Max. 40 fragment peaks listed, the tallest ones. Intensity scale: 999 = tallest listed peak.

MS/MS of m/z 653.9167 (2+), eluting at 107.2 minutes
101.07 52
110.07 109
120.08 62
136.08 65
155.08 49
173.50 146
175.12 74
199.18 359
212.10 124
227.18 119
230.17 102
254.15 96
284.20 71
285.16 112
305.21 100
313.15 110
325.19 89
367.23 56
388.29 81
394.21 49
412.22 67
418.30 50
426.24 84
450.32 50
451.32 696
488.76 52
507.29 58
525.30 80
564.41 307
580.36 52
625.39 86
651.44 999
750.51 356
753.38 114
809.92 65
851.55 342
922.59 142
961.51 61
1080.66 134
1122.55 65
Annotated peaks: 451.32 (y1 +K[TMTpro]) | 564.41 (y2 +L) | 651.44 (y3 +S) | 750.51 (y4 +V) | 851.55 (y5 +T) | 922.59 (y6 +A) | 1080.66 (y8 +GT) | 227.18 (b2 +LI) | 284.20 (b3 +G) | 367.23 (b4-H2O) | 199.18 (a2) | 305.21 (tag ion)
Candidates, best first:
  LIGTATVSLK[TMTpro] (99%)
Theoretical neutral mass: 1305.8192 Da; Precursor mass error: -0.3 ppm; Share of listed intensity explained: 63%; Backbone bonds with an ion: 8 of 9; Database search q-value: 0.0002; From protein: Myoferlin (Myof, Q69ZN7); Protein positions: 80-89

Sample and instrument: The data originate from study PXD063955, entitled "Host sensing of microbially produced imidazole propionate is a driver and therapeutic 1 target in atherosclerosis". The material is from Mus musculus. Peptides were produced with trypsin as the protease. The mass spectrometer used was Orbitrap Fusion, with HCD as the fragmentation method.